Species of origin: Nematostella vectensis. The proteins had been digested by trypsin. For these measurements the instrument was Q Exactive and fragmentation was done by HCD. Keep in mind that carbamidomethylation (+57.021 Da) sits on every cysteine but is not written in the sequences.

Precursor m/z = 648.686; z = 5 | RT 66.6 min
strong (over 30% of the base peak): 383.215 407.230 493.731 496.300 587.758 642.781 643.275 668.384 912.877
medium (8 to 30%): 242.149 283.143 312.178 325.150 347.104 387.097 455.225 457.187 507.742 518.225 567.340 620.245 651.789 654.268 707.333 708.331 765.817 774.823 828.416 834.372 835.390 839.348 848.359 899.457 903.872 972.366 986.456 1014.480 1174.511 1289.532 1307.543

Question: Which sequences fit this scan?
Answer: MTEEEQHSPHTPGSFEIQCDACTAIAHR, probability 0.99

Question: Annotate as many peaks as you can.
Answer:
internal-IQ 242.149
y2 312.178
internal-CDA 347.104
y3 383.215
y4 496.300
y9^2 507.742
internal-PGSFE 518.225
y5 567.340
y10^2 587.758
y11-H2O^2 642.781
y11-NH3^2 643.275
y11^2 651.789
b11^2 654.268
y6 668.384
y12^2 708.331
b14-H2O^2 765.817
b14^2 774.823
y7 828.416
b15-H2O^2 839.348
b15^2 848.359
y8 899.457
b16-H2O^2 903.872
b16^2 912.877
b8 972.366
y9 1014.480
y10 1174.511
b11-H2O 1289.532
b11 1307.543